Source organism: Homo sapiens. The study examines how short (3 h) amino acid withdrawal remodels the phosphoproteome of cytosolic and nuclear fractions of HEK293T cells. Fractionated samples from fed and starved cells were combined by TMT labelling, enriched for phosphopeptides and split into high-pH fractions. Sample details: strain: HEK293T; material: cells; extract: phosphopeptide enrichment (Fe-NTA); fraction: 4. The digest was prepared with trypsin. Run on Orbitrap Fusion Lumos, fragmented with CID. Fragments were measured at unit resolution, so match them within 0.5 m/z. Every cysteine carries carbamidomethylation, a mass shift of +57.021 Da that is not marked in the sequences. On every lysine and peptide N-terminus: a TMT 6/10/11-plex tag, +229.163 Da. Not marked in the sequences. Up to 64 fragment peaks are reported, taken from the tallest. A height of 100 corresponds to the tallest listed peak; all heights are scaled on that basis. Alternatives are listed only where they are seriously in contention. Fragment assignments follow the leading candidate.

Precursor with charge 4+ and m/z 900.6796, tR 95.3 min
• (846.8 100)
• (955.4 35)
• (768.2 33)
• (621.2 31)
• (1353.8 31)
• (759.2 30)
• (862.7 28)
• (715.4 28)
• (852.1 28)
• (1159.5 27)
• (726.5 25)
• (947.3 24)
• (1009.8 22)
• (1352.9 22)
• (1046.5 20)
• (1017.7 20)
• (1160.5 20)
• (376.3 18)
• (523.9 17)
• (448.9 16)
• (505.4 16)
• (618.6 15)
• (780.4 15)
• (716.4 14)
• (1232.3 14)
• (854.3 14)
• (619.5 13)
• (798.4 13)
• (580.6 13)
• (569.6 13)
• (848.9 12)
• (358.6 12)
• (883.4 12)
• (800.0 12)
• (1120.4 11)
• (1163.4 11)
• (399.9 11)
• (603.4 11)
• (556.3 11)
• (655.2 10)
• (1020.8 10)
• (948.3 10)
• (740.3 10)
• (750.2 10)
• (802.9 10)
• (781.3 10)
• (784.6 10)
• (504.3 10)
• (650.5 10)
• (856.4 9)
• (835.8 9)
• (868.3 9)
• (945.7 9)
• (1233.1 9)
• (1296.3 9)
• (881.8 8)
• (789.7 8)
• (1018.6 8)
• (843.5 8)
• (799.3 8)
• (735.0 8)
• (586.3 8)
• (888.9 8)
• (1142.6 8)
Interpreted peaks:
y1: 376.3
y2: 504.3
y3: 618.6
y4: 715.4
y5(2+): 448.9
y6: 1009.8
y6(2+): 505.4
y7(2+): 569.6
y10(2+): 726.5
y14(2+): 955.4
y15(2+): 1020.8
b6: 947.3
b7: 1046.5
b8: 1159.5
b13(2+): 846.8
b16(2+): 1017.7
b20(2+): 1232.3
b21(2+): 1296.3
b22(2+): 1352.9
y5-H3PO4: 798.4
y5-H3PO4(2+): 399.9
y10-H3PO4: 1353.8
y11-H3PO4(2+): 735.0
y13-H3PO4(2+): 856.4
b3-H3PO4: 556.3
y4 isotope: 716.4
y5-H3PO4 isotope: 799.3
b6 isotope: 948.3
b8 isotope: 1160.5
Candidate: ENT(ph)PPVVISADQMVNEDSQVQIT(ph)PNQK (confidence 0.98)
Chemical formula: C141[13C]8H247N37[15N]2O57P2S
Precursor error: -3.9 ppm
Bond coverage: 14 of 26
Source protein: Telomere-associated protein RIF1 (RIF1, Q5UIP0)
Location: 1386-1412
Species: Homo sapiens
Measured neutral mass: 3598.689 Da
Order not fixed by the main ion series: E1-V6, S9-Q12, V14-E16, S18-V20